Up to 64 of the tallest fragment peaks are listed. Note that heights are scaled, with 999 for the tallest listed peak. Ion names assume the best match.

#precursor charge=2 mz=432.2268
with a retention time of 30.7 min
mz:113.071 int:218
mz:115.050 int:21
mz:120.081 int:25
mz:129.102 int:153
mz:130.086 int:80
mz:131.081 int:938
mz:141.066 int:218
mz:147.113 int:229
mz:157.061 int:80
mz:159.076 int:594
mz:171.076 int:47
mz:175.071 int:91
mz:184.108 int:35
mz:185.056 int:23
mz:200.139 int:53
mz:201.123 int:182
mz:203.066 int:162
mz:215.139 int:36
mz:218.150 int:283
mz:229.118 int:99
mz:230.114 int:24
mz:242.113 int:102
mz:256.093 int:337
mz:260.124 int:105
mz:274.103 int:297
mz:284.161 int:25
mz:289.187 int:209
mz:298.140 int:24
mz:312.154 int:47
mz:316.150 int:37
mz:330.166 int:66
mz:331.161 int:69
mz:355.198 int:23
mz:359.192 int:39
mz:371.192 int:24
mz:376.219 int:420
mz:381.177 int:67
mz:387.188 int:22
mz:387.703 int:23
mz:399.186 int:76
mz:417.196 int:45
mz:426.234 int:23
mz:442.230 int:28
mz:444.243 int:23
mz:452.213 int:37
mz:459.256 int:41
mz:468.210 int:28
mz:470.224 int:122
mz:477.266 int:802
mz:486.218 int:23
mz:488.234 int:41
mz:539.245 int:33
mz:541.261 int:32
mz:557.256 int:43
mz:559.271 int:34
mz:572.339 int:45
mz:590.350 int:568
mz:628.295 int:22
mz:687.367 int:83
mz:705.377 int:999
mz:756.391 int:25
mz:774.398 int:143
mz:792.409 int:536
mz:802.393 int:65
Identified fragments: y1 = 147.113; y2 = 218.150; y3 = 289.187; y4 = 376.219; y5 = 477.266; y6 = 590.350; y7 = 705.377; y8 = 792.409; b2 = 159.076; b3 = 274.103; b4 = 387.188; b5 = 488.234; y1-H2O = 129.102; y1-NH3 = 130.086; y2-H2O = 200.139; y2-NH3 = 201.123; y4-NH3 = 359.192; y5-H2O = 459.256; y6-H2O = 572.339; y7-H2O = 687.367; y8-H2O = 774.398; y8-H2O++ = 387.703; b2-H2O = 141.066; b3-H2O = 256.093; b5-H2O = 470.224; b6-H2O = 557.256; b7-H2O = 628.295; a2 = 131.081; int. SD-CO = 175.071; int. SD-H2O = 185.056; int. SD = 203.066; int. LT = 215.139; int. DL = 229.118; int. SAA = 230.114; int. TSA-H2O = 242.113; int. TSA = 260.124; int. SDL-H2O = 298.140; int. DLT-H2O = 312.154; int. SDL = 316.150; int. DLT = 330.166; int. TSAA = 331.161; int. SDLT = 417.196
Candidate sequences:
* ASDLTSAAK (confident, 99%)
Mods: none
Elemental formula: C35H62N10O15
Calculated mass: 862.4396 Da
Bond coverage: 8 of 8
Precursor neutral mass: 862.439 Da

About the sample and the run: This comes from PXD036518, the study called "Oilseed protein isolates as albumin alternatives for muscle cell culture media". Recorded for this sample: organism: Brassica napus; material: rapeseed protein isolate; extract: alkaline extraction, acid precipitation, soluble at pH 7.2, ultrafiltration 3 kDa. Cleavage enzyme: trypsin. Instrument and fragmentation method: Orbitrap Exploris 480, HCD.